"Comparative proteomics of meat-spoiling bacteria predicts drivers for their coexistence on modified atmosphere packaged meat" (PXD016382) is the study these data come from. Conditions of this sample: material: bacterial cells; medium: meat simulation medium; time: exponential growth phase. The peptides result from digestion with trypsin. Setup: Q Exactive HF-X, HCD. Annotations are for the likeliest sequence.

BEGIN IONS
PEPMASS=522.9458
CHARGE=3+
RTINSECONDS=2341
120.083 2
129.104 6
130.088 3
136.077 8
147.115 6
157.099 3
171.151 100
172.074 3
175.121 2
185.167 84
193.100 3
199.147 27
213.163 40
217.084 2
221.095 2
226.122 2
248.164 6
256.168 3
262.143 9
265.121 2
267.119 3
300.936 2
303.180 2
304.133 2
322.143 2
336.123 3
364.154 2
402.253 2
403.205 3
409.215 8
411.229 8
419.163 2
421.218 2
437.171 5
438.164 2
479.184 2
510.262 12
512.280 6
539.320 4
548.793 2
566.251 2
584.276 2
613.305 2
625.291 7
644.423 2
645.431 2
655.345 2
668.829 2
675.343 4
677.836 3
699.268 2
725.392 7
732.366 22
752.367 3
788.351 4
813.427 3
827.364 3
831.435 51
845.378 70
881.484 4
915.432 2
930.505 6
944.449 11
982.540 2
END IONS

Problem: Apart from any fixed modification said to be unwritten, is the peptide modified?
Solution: The answer is no.

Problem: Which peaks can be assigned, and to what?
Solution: y1 +R at 175.121; y2 +Q at 303.180; y3 +V at 402.253; y5 +WH at 725.392; y7 +GV at 881.484; y8 +T at 982.540; y9++ +N at 548.793; y11++ +EE at 677.836; b2 +VI at 213.163; y11-H2O++ at 668.829; a2 at 185.167

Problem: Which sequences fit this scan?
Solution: VIEENTGVWHVQR
Conf.: 0.99
Likely also present: VVGYDTFDK (2+), giving y1 at 147.115; b2 at 199.147; b3 at 256.168; y2 at 262.143; y3 at 409.215; y4 at 510.262; y5 at 625.291; y6 at 788.351; y7 at 845.378; y8 at 944.449